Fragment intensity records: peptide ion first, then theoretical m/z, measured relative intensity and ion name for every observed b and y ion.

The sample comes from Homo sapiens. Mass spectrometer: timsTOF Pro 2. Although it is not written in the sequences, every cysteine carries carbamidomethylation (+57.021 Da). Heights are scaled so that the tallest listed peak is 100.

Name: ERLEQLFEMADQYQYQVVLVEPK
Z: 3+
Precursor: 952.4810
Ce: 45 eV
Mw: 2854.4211
masses: [684.429, 745.851, 769.420, 783.497, 827.383, 911.556, 916.489, 1036.973, 1074.619, 1136.041, 1176.572, 1202.678, 1608.827]
heights: [87, 68, 71, 52, 100, 77, 62, 60, 80, 71, 73, 60, 29]
annotation: ["y6+", "b12++", "b6+", "y7+", "b13++", "y8+", "b7+", "b16++", "y9+", "b18++", "b9+", "y10+", "y13+"]

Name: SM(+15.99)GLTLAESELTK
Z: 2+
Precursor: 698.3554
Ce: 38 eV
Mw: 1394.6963
masses: [235.075, 405.180, 490.287, 577.319, 619.312, 690.349, 706.362, 777.399, 890.483, 991.531, 1104.615, 1148.550, 1161.636]
heights: [51, 6, 48, 39, 34, 41, 29, 100, 34, 46, 24, 18, 31]
annotation: ["b2+", "b4+", "y4+", "y5+", "b6+", "b7+", "y6+", "y7+", "y8+", "y9+", "y10+", "b11+", "y11+"]

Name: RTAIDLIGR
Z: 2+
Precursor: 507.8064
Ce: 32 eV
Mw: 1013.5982
masses: [442.277, 458.309, 557.304, 573.336, 670.388, 757.457, 783.472, 840.494, 858.504]
heights: [100, 36, 15, 31, 40, 31, 50, 24, 52]
annotation: ["b4+", "y4+", "b5+", "y5+", "b6+", "y7+", "b7+", "b8+", "y8+"]

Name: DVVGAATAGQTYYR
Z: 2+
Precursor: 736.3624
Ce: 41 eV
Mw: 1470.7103
masses: [314.171, 371.193, 442.230, 513.267, 602.293, 614.314, 685.352, 730.352, 742.373, 787.373, 858.410, 959.458, 1030.495, 1101.532, 1158.554, 1257.622]
heights: [45, 50, 12, 23, 38, 27, 31, 10, 26, 38, 40, 81, 46, 31, 100, 9]
annotation: ["b3+", "b4+", "b5+", "b6+", "y4+", "b7+", "b8+", "y5+", "b9+", "y6+", "y7+", "y8+", "y9+", "y10+", "y11+", "y12+"]

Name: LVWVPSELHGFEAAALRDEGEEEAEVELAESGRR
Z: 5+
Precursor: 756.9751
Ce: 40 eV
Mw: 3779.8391
masses: [399.239, 459.244, 498.307, 508.778, 673.339, 788.437, 895.414, 917.480, 924.519, 1030.978, 1145.591, 1216.628, 1283.116, 1360.642, 1485.713]
heights: [62, 74, 62, 100, 88, 65, 20, 9, 46, 59, 49, 21, 92, 58, 24]
annotation: ["b3+", "y8++", "b4+", "y9++", "y12++", "y7+", "y16++", "y8+", "b8+", "y18++", "y10+", "y11+", "b23++", "y25++", "y27++"]

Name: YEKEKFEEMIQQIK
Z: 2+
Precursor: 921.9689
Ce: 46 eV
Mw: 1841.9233
masses: [388.255, 421.208, 516.314, 550.251, 629.398, 678.346, 760.439, 825.414, 889.481, 954.457, 1018.524, 1165.592, 1214.540, 1293.687, 1422.730]
heights: [44, 47, 100, 79, 87, 54, 9, 10, 42, 66, 80, 92, 67, 66, 84]
annotation: ["y3+", "b3+", "y4+", "b4+", "y5+", "b5+", "y6+", "b6+", "y7+", "b7+", "y8+", "y9+", "b9+", "y10+", "y11+"]

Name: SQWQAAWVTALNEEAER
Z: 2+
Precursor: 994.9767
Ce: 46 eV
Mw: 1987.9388
masses: [402.177, 504.241, 530.236, 601.273, 633.284, 672.310, 747.327, 858.389, 860.411, 931.448, 957.458, 1032.496, 1058.505, 1131.564, 1242.627, 1317.643, 1388.680, 1459.718]
heights: [47, 54, 16, 43, 49, 46, 42, 43, 42, 100, 33, 35, 46, 75, 33, 67, 42, 17]
annotation: ["b3+", "y4+", "b4+", "b5+", "y5+", "b6+", "y6+", "b7+", "y7+", "y8+", "b8+", "y9+", "b9+", "y10+", "b11+", "y11+", "y12+", "y13+"]

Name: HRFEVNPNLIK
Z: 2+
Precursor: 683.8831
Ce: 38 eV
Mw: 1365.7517
masses: [373.281, 441.236, 487.324, 570.278, 584.377, 669.347, 783.390, 797.488, 880.442, 994.485, 1073.599, 1107.569, 1220.653]
heights: [47, 75, 71, 35, 56, 16, 100, 24, 44, 60, 19, 32, 44]
annotation: ["y3+", "b3+", "y4+", "b4+", "y5+", "b5+", "b6+", "y7+", "b7+", "b8+", "y9+", "b9+", "b10+"]

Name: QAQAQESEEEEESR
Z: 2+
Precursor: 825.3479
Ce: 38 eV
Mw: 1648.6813
masses: [262.151, 328.162, 391.194, 520.236, 527.257, 649.279, 656.300, 743.332, 778.321, 872.374, 907.364, 994.396, 1001.417, 1123.439, 1251.497, 1322.534]
heights: [100, 35, 61, 35, 32, 44, 75, 18, 32, 15, 56, 30, 47, 38, 32, 37]
annotation: ["y2+", "b3+", "y3+", "y4+", "b5+", "y5+", "b6+", "b7+", "y6+", "b8+", "y7+", "y8+", "b9+", "y9+", "y10+", "y11+"]

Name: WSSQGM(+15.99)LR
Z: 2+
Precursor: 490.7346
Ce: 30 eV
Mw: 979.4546
masses: [274.119, 288.203, 435.238, 492.260, 620.318, 707.350, 794.383, 806.350]
heights: [57, 36, 40, 36, 100, 63, 34, 37]
annotation: ["b2+", "y2+", "y3+", "y4+", "y5+", "y6+", "y7+", "b7+"]

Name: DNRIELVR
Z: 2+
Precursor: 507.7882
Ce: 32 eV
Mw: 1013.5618
masses: [386.178, 387.271, 499.262, 516.314, 628.305, 629.398, 741.389, 840.457]
heights: [78, 73, 87, 66, 51, 75, 64, 100]
annotation: ["b3+", "y3+", "b4+", "y4+", "b5+", "y5+", "b6+", "b7+"]